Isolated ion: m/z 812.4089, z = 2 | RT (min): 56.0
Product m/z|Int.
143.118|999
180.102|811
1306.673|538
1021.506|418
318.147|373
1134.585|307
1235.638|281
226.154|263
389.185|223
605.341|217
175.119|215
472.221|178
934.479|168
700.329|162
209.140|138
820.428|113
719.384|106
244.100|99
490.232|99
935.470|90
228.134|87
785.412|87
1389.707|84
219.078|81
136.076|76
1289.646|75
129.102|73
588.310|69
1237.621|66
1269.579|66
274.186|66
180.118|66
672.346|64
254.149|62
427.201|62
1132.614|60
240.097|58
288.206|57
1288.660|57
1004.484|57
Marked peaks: 175.119 y1 | 274.186 y2 | 605.341 y5 | 719.384 y6 | 820.428 y7 | 934.479 y8 | 1021.506 y9 | 1134.585 y10 | 1235.638 y11 | 1306.673 y12 | 318.147 b2 | 389.185 b3 | 490.232 b4 | 588.310 y5-NH3 | 1004.484 y9-NH3 | 1288.660 y12-H2O | 1289.646 y12-NH3 | 1389.707 y13-CH4SO | 254.149 b2-CH4SO | 472.221 b4-H2O | 672.346 b6-H2O | 143.118 a1 | 219.078 internal-M[Oxidation]A
Match: [Carbamidomethyl]-LM[Oxidation]ATLSNTNPSFVR
P(correct): 0.85
Modifications: carbamidomethylation on the N-terminus and oxidation on M2
Bonds covered: 10 of 13
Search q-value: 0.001
Taxon: Homo sapiens
Neutral mass: 1622.803 Da
Order not shown by the fragments: L1-M2, P10-F12

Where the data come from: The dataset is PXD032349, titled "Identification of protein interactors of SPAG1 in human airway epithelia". Sample organism: Homo sapiens. Proteolysis: trypsin. Recorded with HCD fragmentation (instrument: Q Exactive HF).